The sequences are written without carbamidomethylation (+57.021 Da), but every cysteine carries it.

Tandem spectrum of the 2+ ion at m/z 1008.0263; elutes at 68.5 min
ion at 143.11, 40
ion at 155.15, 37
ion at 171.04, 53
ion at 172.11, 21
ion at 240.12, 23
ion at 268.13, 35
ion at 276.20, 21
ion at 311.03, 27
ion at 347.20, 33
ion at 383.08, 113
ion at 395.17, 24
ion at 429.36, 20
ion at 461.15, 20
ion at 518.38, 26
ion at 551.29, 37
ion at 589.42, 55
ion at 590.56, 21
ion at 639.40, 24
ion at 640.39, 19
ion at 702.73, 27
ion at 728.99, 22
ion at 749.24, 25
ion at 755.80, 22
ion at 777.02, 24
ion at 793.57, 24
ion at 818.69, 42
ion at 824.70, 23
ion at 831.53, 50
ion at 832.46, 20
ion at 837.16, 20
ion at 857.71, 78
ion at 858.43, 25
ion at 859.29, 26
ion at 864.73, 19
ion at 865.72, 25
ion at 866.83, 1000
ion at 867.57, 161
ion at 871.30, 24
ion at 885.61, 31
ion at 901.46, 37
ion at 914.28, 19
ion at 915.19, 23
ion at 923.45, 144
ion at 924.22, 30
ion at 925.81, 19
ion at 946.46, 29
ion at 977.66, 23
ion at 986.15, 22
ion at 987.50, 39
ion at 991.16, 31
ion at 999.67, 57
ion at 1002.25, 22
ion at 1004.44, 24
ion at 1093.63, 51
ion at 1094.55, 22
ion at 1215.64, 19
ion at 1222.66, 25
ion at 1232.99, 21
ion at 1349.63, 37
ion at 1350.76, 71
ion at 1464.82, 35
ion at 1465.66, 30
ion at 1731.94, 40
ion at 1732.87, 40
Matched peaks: 866.83 [y17^2]; 923.45 [y18^2]; 589.42 [y6]; 171.04 [b2]; 1093.63 [y10]; 831.53 [y8]; 143.11 [a2]; 1732.87 [y17+i]; 1731.94 [y17]; 1349.63 [y13]; 551.29 [b6]; 1464.82 [y14]; 347.20 [y3]; 1465.66 [y14+i]; 946.46 [y9]; 518.38 [y5]; 1094.55 [y10+i]; 276.20 [y2]; 590.56 [y6+i]; 461.15 [y4]; 832.46 [y8+i]
Assignment: AVIPGIDGAKFDELAGNAEK (near certain, 99%)
Mods: none | Elemental formula: C89H143N23O30 | Monoisotopic mass: 2014.0371 Da | Share of listed intensity explained: 56% | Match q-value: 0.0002 | Order taken from the database: A1-V2, P4-I6, G8-K10, E13-L14, E19-K20

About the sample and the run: The sample derives from Methylorubrum extorquens PA1. Experimental condition: strain: PA1; material: bacterial cells. enzyme=trypsin. Run on Orbitrap Fusion, fragmented with HCD. The fragment scans are low resolution (about ±0.5 m/z).